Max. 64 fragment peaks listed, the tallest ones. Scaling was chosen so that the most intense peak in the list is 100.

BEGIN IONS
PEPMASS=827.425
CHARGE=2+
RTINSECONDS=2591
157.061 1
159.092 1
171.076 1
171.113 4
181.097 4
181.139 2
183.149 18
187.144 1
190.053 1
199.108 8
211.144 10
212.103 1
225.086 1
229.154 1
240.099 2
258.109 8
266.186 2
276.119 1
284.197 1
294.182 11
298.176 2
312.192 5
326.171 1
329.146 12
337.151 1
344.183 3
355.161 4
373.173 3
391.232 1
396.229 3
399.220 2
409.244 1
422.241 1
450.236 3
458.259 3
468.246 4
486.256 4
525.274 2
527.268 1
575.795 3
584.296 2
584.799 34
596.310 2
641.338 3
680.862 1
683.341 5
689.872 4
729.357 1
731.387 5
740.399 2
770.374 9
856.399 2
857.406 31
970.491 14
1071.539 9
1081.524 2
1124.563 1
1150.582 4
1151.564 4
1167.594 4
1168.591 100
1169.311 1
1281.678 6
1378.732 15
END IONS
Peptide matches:
- SSTPLPTISSSAENTR[Label:13C(6)] | confident
PTMs: a heavy SILAC label on R16; Elemental formula: C61[13C]6H114N20O28; Monoisotopic mass: 1652.8313 Da; Bonds covered: 13 of 15; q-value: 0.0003; Protein match: Lamina-associated polypeptide 2, isoform alpha (TMPO, P42166); Taxon: Homo sapiens
Marked peaks:
mz,ion
181.139,y1 +R[Label:13C(6)]
396.229,y3 +NT
525.274,y4 +E
596.310,y5 +A
683.341,y6 +S
770.374,y7 +S
857.406,y8 +S
970.491,y9 +I
1071.539,y10 +T
1168.591,y11 +P
584.799,y11^2
1281.678,y12 +L
641.338,y12^2
1378.732,y13 +P
689.872,y13^2
740.399,y14^2 +T
276.119,b3 +SST
373.173,b4 +P
486.256,b5 +L
527.268,y10-H2O^2
1150.582,y11-H2O
1151.564,y11-NH3
575.795,y11-H2O^2
680.862,y13-H2O^2
731.387,y14-H2O^2
157.061,b2-H2O
258.109,b3-H2O
355.161,b4-H2O
468.246,b5-H2O
458.259,a5
171.113,internal-TP-CO
181.097,internal-TP-H2O
183.149,internal-PL-CO
199.108,internal-TP
211.144,internal-PL
294.182,internal-TPL-H2O
312.192,internal-TPL
409.244,internal-TPLP

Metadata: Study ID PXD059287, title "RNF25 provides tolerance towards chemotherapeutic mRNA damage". Source organism: Homo sapiens. Protease: trypsin. Fragmentation by HCD; spectra measured on Q Exactive Plus.